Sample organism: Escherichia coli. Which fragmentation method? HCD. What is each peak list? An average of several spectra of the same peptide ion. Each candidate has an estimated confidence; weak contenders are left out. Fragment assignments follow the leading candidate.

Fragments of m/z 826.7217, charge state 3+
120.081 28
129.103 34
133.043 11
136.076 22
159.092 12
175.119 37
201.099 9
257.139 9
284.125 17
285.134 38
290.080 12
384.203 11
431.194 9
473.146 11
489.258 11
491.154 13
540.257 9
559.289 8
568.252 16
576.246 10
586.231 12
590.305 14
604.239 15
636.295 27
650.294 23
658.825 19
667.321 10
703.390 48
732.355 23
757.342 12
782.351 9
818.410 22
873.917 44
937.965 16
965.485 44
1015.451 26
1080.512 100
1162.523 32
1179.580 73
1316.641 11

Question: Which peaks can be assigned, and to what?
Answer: 175.119 y1 +R; 489.258 y3 +WQ; 590.305 y4 +T; 703.390 y5 +L; 818.410 y6 +D; 965.485 y7 +F; 1080.512 y8 +D; 1179.580 y9 +V; 1316.641 y10 +H; 658.825 y10(2+); 873.917 y14(2+); 937.965 y15(2+) +K; 491.154 b5; 604.239 b6 +L; 1015.451 b10; 1162.523 b11 +F; 650.294 b12(2+) +H; 757.342 b14(2+) +VD; 473.146 b5-H2O; 586.231 b6-H2O; 576.246 a6; 257.139 internal-FH-CO; 284.125 internal-PAD; 285.134 internal-FH; 290.080 internal-C(cam)E; 384.203 internal-FHV; 431.194 internal-PADF; 568.252 internal-PADFH; 667.321 internal-PADFHV; 120.081 immonium F; 133.043 immonium C(cam); 159.092 immonium W

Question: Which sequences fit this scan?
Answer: GGSC(cam)ELKPADFHVDFDLTWQR (99%)

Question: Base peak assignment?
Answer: m/z: 1080.512 | Ion: y8 | Description: the last 8 residues (DFDLTWQR), charge 1+

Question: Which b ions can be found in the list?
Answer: b5, b6, b10, b11, b12 and b14.